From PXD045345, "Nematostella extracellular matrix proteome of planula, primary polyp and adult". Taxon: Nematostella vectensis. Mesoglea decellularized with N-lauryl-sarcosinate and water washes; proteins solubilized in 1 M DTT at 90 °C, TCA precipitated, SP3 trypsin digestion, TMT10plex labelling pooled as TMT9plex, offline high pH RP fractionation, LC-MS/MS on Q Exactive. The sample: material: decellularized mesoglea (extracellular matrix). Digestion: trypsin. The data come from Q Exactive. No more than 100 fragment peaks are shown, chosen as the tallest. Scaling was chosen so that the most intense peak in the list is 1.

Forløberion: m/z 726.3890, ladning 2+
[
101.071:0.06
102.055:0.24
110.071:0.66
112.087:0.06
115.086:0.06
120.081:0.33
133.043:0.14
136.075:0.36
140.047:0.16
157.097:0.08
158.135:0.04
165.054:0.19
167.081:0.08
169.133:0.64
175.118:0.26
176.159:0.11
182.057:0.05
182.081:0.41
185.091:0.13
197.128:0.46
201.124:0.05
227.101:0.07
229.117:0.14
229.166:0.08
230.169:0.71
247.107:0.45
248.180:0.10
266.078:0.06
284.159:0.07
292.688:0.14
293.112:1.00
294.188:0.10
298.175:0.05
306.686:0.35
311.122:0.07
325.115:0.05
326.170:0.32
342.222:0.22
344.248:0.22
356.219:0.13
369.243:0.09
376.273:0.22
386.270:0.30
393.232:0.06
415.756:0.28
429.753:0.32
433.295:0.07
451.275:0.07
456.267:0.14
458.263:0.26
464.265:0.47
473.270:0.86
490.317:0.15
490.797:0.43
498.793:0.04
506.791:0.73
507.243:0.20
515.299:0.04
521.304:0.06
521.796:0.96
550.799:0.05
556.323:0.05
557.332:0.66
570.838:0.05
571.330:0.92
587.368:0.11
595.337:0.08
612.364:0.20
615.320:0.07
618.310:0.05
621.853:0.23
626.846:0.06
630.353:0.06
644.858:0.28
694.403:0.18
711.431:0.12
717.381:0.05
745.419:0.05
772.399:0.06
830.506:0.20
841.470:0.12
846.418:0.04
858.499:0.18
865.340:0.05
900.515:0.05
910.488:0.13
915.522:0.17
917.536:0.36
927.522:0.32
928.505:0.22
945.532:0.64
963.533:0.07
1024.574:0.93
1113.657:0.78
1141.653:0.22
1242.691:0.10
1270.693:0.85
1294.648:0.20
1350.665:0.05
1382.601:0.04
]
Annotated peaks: y1 +Y = 182.08; y2 +E = 311.12; y4 +PV = 507.24; b1 +[TMT6plex]-R = 386.27; b3 +PE = 612.36; b4 +V = 711.43; b5 +F = 858.50; b5^2+ = 429.75; b6 +S = 945.53; b6^2+ = 473.27; b7^2+ +P = 521.80; b8 +V = 1141.65; b8^2+ = 571.33; b9 +E = 1270.69; y2-H2O = 293.11; b3-NH3 = 595.34; b4-NH3 = 694.40; b5-NH3 = 841.47; b6-H2O = 927.52; b6-NH3 = 928.51; b6-H2O^2+ = 464.27; b7-H2O = 1024.57; b9-H2O^2+ = 626.85; a5 = 830.51; a6 = 917.54; a8 = 1113.66; prec-H2O^2+ = 717.38; int SP-CO = 157.10; int SP-H2O = 167.08; int PV-CO = 169.13; int SP = 185.09; int PV = 197.13; int EV-CO = 201.12; int PE = 227.10; int EV = 229.12; int SPV = 284.16; int PEV = 326.17; immonium E = 102.06; immonium R-NH3 = 112.09; immonium F = 120.08; immonium Y = 136.08; intact tag = 230.17
Proposed peptide: [TMT6plex]-RPEVFSPVEY
Posterior probability: 99%
Elemental formula: C65[13C]4H103N14[15N]O19
Calculated mass: 1450.7659 Da
Error: -1.7 ppm
Share of listed intensity explained: 62%
Backbone bonds with an ion: 8 of 9
Protein: Uncharacterized protein (NEMVEDRAFT_v1g241555, A7RYG2)
Taxon: Nematostella vectensis
Observed mass: 1450.763 Da
Cleavage: one end was not made by the enzyme
Order taken from the database: P2-E3